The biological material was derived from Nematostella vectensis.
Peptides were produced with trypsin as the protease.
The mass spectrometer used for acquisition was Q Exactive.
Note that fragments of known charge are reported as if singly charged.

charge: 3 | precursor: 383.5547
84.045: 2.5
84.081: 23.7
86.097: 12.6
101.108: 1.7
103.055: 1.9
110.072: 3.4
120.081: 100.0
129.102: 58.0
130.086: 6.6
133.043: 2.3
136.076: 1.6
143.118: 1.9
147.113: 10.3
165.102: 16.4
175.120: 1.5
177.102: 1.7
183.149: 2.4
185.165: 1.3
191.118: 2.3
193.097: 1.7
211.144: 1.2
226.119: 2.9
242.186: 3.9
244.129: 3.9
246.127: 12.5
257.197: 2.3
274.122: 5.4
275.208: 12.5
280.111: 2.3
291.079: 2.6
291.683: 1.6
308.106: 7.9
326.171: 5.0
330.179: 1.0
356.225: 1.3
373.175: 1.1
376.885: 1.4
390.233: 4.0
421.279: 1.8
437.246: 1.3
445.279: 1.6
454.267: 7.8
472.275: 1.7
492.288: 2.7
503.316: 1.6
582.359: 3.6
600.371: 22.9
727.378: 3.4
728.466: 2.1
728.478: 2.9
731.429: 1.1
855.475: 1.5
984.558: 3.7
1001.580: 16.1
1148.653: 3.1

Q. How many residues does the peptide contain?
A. A total of 9 residues.

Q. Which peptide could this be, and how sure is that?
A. FC[Carbamidomethyl]IKPIDKK (prob. 0.99)

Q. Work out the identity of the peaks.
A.
* 147.113 = y1
* 275.208 = y2
* 390.233 = y3
* 503.316 = y4
* 600.371 = y5
* 728.466 = y6
* 421.279 = y7++
* 1001.580 = y8
* 308.106 = b2
* 129.102 = y1-H2O
* 130.086 = y1-NH3
* 257.197 = y2-H2O
* 582.359 = y5-H2O
* 291.683 = y5-H2O++
* 356.225 = y6-NH3++
* 984.558 = y8-NH3
* 492.288 = y8-H2O++
* 280.111 = a2
* 1148.653 = parent
* 183.149 = int. PI-CO
* 211.144 = int. PI
* 242.186 = int. IK
* 244.129 = int. DK
* 246.127 = int. C[Carbamidomethyl]I-CO
* 274.122 = int. C[Carbamidomethyl]I
* 326.171 = int. PID
* 454.267 = int. KPID
* 84.081 = K-NH3 immonium
* 86.097 = L/I immonium
* 101.108 = K immonium
* 120.081 = F immonium
* 133.043 = C(cam) immonium

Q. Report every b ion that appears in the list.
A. b2.